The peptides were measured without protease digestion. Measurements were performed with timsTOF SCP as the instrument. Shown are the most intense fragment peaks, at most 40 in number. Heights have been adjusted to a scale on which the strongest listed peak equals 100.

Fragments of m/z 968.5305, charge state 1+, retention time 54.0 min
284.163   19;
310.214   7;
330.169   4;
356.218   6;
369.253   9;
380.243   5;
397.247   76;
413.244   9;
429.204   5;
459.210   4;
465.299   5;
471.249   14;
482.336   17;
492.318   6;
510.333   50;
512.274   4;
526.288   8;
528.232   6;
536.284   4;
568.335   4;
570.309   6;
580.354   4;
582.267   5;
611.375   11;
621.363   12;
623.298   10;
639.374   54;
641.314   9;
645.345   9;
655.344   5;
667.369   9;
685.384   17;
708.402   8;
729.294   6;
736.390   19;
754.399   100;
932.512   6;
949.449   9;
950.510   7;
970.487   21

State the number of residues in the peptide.
Residue count: 9.

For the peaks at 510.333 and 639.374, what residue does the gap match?
A gap of 129.041 fits glutamate (E), residue mass 129.043.

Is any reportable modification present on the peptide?
No modification to report.

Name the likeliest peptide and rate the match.
SPVLLEDPV, 0.99

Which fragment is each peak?
| m/z | ion |
|---|---|
| 284.163 | b3 |
| 310.214 | int PVL |
| 330.169 | y3 |
| 356.218 | int LLE |
| 369.253 | a4 |
| 397.247 | b4 |
| 459.210 | y4 |
| 471.249 | int LLED |
| 482.336 | a5 |
| 492.318 | b5-18 |
| 510.333 | b5 |
| 611.375 | a6 |
| 621.363 | b6-18 |
| 639.374 | b6 |
| 667.369 | y6-18 |
| 685.384 | y6 |
| 736.390 | b7-18 |
| 754.399 | b7 |

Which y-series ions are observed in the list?
y3, y4 and y6.

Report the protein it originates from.
Aldo-keto reductase family 1 member C1 (AKR1C1, Q04828), residues 232 to 240; it is shared, with other genes numbering 3.